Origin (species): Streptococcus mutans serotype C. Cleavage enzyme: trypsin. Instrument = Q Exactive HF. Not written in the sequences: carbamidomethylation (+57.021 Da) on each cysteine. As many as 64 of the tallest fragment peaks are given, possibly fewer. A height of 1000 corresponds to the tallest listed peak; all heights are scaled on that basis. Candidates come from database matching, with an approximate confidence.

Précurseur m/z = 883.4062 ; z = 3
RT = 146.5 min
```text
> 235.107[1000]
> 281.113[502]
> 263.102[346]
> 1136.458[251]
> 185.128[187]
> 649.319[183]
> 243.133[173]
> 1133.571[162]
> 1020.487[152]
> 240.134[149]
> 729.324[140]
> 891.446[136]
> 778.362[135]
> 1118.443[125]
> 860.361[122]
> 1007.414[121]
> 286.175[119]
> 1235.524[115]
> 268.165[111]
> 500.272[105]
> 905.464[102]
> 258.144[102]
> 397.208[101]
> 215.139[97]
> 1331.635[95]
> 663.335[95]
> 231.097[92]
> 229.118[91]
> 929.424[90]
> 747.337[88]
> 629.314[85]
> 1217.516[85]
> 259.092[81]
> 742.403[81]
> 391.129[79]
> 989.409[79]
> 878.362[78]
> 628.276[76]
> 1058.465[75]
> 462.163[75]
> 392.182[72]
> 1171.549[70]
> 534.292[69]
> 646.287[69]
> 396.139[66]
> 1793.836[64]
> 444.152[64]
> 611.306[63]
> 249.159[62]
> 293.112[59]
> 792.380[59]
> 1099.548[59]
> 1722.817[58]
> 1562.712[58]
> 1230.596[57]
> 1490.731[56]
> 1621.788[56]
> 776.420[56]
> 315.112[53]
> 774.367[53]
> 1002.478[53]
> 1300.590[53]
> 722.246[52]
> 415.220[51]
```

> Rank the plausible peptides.
  ALTECATMEEVLELEKEYIDFD | very high

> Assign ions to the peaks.
y2	281.11
y2-H2O	263.10
b10	1136.46
b2	185.13
internal LE	243.13
internal EK-H2O	240.13
b7-H2O	729.32
b10-H2O	1118.44
b8-H2O	860.36
b9	1007.41
b3	286.18
b11	1235.52
b3-H2O	268.17
internal ELEK	500.27
internal EK	258.14
b4-H2O	397.21
internal LT	215.14
internal TE	231.10
internal EV	229.12
y7	929.42
b7	747.34
b11-H2O	1217.52
internal EE	259.09
internal TEC	391.13
b9-H2O	989.41
b6-H2O	628.28
y8	1058.47
internal TECA	462.16
internal YID	392.18
y9	1171.55
internal KEYI	534.29
b6	646.29
y3	396.14
internal EY	293.11
y10	1300.59
b4	415.22

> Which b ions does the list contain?
b2, b3, b4, b6, b7, b9, b10 and b11.

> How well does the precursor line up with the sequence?
The deviation from the calculated m/z of 883.4046 is +1.8 ppm.

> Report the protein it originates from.
Phosphoenolpyruvate-protein phosphotransferase (ptsI, P45595), residues 556 to 577.